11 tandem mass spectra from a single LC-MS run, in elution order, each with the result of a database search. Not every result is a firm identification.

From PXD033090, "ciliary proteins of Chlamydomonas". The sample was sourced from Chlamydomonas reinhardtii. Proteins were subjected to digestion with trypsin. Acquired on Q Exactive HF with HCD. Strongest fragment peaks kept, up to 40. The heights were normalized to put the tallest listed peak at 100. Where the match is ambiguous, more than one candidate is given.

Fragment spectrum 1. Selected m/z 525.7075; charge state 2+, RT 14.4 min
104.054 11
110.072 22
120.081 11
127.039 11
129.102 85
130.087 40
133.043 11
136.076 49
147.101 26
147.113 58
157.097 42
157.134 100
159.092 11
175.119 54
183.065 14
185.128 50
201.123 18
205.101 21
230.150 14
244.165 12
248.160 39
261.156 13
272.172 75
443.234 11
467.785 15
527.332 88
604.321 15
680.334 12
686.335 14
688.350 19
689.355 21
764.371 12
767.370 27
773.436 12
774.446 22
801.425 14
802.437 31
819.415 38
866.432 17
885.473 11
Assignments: nothing assigned
Ranking: unknown

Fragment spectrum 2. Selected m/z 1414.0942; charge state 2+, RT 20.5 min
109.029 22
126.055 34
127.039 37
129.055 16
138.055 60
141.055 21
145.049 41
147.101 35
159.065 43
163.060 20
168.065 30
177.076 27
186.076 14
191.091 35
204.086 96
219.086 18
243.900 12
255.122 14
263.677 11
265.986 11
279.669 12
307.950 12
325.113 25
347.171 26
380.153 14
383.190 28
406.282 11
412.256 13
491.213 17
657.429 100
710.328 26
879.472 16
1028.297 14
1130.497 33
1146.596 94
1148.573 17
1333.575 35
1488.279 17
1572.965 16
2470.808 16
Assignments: nothing assigned
Ranking: not identified

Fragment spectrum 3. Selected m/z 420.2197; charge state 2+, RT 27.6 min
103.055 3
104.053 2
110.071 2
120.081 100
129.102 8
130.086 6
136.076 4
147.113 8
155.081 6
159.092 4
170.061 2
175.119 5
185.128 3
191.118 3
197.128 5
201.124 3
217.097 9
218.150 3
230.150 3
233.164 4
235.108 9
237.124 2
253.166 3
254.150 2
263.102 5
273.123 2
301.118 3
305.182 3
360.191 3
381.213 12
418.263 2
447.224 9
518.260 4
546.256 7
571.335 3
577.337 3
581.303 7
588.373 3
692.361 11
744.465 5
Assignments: nothing assigned
Ranking: no reliable match

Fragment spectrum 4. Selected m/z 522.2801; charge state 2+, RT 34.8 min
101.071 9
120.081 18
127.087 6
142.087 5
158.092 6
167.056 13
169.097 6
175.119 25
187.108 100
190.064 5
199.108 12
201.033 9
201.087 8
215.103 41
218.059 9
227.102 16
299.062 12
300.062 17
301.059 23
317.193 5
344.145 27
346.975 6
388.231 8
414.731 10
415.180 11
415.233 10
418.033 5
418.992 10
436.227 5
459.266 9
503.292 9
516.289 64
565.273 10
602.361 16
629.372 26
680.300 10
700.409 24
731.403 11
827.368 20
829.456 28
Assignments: 175.12 is y1 +R; 317.19 is y3 +AA; 388.23 is y4 +A; 459.27 is y5 +A; 516.29 is y6 +G; 629.37 is y7 +L; 700.41 is y8 +A; 829.46 is y9 +E; 415.23 is y9^2+; 215.10 is b2 +DV; 344.15 is b3 +E; 415.18 is b4 +A; 158.09 is y1-NH3; 187.11 is a2; 201.09 is int EA
Ranking:
1) DVEALGAAAAR [highly likely]

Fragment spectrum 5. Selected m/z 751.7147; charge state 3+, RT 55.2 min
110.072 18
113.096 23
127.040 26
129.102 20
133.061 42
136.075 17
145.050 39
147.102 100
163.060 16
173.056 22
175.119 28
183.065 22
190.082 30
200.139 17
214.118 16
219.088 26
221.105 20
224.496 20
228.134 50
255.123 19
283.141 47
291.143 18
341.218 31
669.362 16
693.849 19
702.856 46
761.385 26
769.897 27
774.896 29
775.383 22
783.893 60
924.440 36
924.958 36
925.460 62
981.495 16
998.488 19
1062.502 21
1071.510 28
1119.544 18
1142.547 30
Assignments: nothing assigned
Ranking: unassigned

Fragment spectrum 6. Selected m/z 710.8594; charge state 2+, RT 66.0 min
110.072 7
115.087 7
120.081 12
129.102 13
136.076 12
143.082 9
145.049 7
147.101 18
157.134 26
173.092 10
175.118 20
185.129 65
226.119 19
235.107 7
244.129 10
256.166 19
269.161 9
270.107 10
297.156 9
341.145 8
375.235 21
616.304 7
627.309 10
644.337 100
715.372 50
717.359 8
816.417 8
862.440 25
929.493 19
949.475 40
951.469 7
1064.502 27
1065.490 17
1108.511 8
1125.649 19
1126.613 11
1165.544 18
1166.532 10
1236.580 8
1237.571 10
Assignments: nothing assigned
Ranking: no confident match

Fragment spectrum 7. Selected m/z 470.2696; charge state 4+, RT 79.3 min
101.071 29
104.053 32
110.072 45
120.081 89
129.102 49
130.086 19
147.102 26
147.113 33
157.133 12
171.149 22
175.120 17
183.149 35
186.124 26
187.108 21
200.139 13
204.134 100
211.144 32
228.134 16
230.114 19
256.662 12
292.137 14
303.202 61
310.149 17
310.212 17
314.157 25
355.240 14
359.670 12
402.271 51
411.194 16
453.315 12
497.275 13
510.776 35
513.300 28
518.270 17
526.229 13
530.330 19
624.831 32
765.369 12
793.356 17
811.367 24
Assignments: nothing assigned
Ranking: no peptide assigned

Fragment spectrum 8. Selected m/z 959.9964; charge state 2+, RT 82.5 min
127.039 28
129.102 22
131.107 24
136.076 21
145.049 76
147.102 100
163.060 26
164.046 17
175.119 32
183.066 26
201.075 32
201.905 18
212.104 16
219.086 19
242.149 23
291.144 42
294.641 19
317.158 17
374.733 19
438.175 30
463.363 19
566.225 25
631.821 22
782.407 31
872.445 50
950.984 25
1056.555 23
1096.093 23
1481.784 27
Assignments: nothing assigned
Ranking: no confident match

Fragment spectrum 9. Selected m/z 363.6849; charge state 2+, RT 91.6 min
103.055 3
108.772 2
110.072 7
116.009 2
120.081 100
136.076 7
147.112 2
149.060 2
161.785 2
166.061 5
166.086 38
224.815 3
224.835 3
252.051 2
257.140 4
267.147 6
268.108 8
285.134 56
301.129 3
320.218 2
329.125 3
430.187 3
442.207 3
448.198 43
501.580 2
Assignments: nothing assigned
Ranking: no peptide assigned

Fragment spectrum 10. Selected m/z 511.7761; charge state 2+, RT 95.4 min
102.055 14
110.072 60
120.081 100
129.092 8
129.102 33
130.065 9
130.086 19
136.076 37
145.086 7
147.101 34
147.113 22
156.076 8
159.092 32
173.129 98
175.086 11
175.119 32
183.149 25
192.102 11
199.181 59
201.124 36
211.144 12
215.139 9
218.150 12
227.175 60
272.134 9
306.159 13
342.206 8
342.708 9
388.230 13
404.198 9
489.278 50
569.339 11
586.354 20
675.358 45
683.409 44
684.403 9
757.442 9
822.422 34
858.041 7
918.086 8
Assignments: 175.12 is y1 +R; 388.23 is y3 +VN; 489.28 is y4 +T; 675.36 is y5 +W; 822.42 is y6 +F; 201.12 is b2 +SL; 272.13 is y2-NH3; 173.13 is a2; 120.08 is imm F; 159.09 is imm W
Ranking:
1) SLFWTVNR [highly likely]

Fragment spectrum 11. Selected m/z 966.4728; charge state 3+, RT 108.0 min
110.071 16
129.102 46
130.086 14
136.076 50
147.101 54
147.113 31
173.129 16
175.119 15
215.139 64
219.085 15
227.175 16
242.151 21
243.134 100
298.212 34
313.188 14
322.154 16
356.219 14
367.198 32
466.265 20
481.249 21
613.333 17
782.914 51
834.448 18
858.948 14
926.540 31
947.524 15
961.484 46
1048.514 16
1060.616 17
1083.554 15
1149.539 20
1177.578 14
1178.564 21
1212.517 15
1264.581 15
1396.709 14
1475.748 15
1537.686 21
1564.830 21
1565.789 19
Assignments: nothing assigned
Ranking: unknown